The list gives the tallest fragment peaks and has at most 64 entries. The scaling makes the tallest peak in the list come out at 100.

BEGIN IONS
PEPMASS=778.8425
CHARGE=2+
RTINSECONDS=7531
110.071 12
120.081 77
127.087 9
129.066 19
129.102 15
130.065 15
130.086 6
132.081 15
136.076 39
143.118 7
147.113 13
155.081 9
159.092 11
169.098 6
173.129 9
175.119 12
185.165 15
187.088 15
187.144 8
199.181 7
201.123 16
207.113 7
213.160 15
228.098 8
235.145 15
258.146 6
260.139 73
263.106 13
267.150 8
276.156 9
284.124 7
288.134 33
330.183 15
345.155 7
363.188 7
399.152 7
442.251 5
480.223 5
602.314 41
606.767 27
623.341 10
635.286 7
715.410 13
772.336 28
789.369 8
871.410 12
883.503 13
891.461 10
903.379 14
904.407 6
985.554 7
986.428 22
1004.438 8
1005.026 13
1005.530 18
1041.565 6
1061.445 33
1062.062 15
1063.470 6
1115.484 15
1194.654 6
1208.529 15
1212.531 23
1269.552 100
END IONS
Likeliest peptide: TWGPEDVC(+45.99)SFLEK, very strong
Calculated monoisotopic mass: 1555.6687 Da | Share of listed intensity explained: 50% | Measured neutral mass: 1555.670 Da | Order not fixed by the main ion series: T1-W2, S9-L11
Fragment annotation: immonium F (120.081), internal-GP-CO (127.087), y1-H2O (129.102), y1-NH3 (130.086), y1 (147.113), internal-GP (155.081), immonium W (159.092), y2-H2O (258.146), a2 (260.139), y2 (276.156), internal-GPE (284.124), b2 (288.134), b3 (345.155), internal-GPED (399.152), y10 2+ (606.767), y5 (623.341), y11 2+ (635.286), y6 (772.336), y7 (871.410), y8 (986.428), y9 (1115.484), y10 (1212.531), y11 (1269.552)

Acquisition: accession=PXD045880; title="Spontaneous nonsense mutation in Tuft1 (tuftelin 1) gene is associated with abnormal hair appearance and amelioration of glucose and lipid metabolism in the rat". Species sampled: Rattus norvegicus. Conditions of this sample: strain: BXH6 recombinant inbred; material: liver; genotype: wild type. Protease: trypsin. The peptide ions were fragmented by HCD; the mass spectrometer was Orbitrap Exploris 480.